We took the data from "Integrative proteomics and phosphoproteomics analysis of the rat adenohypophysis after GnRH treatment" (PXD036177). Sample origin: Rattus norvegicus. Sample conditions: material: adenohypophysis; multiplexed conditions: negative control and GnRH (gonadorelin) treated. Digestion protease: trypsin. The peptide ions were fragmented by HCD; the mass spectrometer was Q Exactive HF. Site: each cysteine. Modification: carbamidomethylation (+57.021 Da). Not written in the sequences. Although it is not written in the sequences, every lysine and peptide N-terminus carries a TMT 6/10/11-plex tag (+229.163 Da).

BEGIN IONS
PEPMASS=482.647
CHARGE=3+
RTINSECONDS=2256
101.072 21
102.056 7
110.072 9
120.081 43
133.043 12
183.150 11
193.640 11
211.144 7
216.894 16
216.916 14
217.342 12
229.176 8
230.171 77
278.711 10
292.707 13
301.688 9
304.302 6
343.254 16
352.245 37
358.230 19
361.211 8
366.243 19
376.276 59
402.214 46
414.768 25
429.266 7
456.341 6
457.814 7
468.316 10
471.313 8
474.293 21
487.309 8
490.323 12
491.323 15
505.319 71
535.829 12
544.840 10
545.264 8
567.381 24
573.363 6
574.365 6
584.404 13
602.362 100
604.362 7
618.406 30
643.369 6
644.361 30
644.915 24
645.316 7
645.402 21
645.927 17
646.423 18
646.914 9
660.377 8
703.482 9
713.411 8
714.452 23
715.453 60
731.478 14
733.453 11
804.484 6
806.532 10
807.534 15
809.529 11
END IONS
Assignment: RVVFPLEK
Estimated confidence: very strong
Modified residues: only the fixed ones | Backbone bonds with an ion: 6 of 7 | Protein's organism: Rattus norvegicus | Stretches of unproven order: none
Explained peaks: 102.056 -> imm. E, 120.081 -> imm. F, 193.640 -> b1^2, 230.171 -> whole tag, 292.707 -> b3^2, 358.230 -> y4^2, 366.243 -> b4^2, 376.276 -> y1, 414.768 -> b5^2, 468.316 -> b2-NH3, 471.313 -> b6^2, 487.309 -> y2-H2O, 505.319 -> y2, 535.829 -> b7^2, 567.381 -> b3-NH3, 584.404 -> b3, 618.406 -> y3, 703.482 -> a4, 714.452 -> b4-NH3, 715.453 -> y4, 731.478 -> b4